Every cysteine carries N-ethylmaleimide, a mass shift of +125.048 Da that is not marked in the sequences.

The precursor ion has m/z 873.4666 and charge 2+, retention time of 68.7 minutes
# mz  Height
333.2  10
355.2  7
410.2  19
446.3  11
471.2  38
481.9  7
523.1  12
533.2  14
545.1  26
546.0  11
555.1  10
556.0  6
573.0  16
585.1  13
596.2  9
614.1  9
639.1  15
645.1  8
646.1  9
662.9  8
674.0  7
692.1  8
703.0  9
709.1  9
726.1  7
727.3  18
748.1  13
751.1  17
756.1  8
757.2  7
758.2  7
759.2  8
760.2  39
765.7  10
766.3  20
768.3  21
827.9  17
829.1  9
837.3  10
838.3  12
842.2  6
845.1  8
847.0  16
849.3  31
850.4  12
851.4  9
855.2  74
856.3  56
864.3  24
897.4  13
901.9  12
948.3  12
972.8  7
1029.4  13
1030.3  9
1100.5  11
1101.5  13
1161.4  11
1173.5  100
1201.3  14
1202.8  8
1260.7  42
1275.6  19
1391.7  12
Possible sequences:
1. LLQMSPQVTYNPNLK (99%)
PTMs: none; Calculated mass: 1744.9182 Da; Precursor error: +0.3 ppm; Explained intensity: 42%; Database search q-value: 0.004; Protein: Sucrase-isomaltase, intestinal (Mgam, A0A571BF69); Specificity: one end was not made by the enzyme; Residues whose order the peaks leave open: P6-Q7, P12-K15
Fragment annotation: 355.2 = b3, 471.2 = y4, 545.1 = a5, 555.1 = b5-H2O, 573.0 = b5, 585.1 = y5, 748.1 = y6, 760.2 = y13^2+, 849.3 = y7, 850.4 = y7 isotope, 864.3 = precursor-H2O^2+, 897.4 = b8, 948.3 = y8, 1161.4 = b10, 1173.5 = y10, 1260.7 = y11, 1275.6 = b11, 1391.7 = y12

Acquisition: Enzyme used for proteolysis: trypsin. The measurements used Orbitrap Fusion Lumos as the mass spectrometer and CID for fragmentation. Fragment m/z values are accurate only to about 0.5.